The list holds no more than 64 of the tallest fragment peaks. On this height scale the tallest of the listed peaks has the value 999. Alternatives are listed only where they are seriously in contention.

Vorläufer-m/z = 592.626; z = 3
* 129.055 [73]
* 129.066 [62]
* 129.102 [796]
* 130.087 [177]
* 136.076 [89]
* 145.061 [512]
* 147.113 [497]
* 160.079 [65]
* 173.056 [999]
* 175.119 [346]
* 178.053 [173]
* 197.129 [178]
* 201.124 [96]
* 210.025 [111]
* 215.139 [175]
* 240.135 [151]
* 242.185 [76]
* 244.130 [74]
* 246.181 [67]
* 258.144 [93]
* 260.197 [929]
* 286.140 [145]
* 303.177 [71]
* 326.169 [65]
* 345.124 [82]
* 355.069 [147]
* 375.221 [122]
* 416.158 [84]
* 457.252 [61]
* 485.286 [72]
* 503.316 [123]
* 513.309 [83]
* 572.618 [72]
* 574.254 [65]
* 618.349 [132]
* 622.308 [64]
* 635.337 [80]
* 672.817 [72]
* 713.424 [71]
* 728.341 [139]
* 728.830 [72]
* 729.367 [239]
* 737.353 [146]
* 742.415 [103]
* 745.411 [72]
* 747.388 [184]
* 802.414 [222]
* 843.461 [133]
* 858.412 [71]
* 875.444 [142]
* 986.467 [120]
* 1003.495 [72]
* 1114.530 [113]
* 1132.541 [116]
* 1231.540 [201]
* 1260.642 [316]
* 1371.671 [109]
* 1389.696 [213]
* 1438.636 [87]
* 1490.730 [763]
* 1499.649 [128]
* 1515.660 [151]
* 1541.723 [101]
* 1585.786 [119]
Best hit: (+43.01)-ELTEKEQQEDKDLK [90%]
Mods: carbamylation on the N-terminus
Explained intensity: 71%
Taxon: Saccharomyces cerevisiae
Peak assignments: y1 147.11 | y2 260.20 | y3 375.22 | y4 503.32 | y5 618.35 | y6 747.39 | y7 875.44 | y8 1003.50 | y9 1132.54 | y10 1260.64 | y11 1389.70 | y12 1490.73 | y13²⁺ 802.41 | b1 173.06 | b2 286.14 | y1-H2O 129.10 | y1-NH3 130.09 | y2-H2O 242.19 | y6-H2O 729.37 | y7-NH3 858.41 | y8-NH3 986.47 | y9-H2O 1114.53 | y10-NH3²⁺ 622.31 | y11-H2O 1371.67 | y12-NH3²⁺ 737.35 | y13-H2O 1585.79 | b12-NH3 1499.65 | a1 145.06 | a2 258.14 | internal LT-H2O 197.13 | internal LT 215.14 | internal DK 244.13

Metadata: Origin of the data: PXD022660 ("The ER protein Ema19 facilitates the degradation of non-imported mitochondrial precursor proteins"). The study's record names Chlamydomonas reinhardtii and Saccharomyces cerevisiae. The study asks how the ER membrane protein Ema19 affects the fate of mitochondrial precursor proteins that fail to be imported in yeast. Yeast grown in full glucose medium, glass-bead lysis, GFP-Trap pull-down, on-bead trypsin digest, C18 stage tips; 30 cm C18 column, 90 min gradient, Q Exactive HF, data-dependent top15 HCD. The sample: material: cell lysate; medium: full medium with 2% glucose; extract: GFP-Trap co-immunoprecipitation, on-bead tryptic digest. The protease used was trypsin. Instrument of acquisition: Q Exactive HF. Peaks come from MaxQuant's processed lists, in which most multiply charged fragments are given as 1+.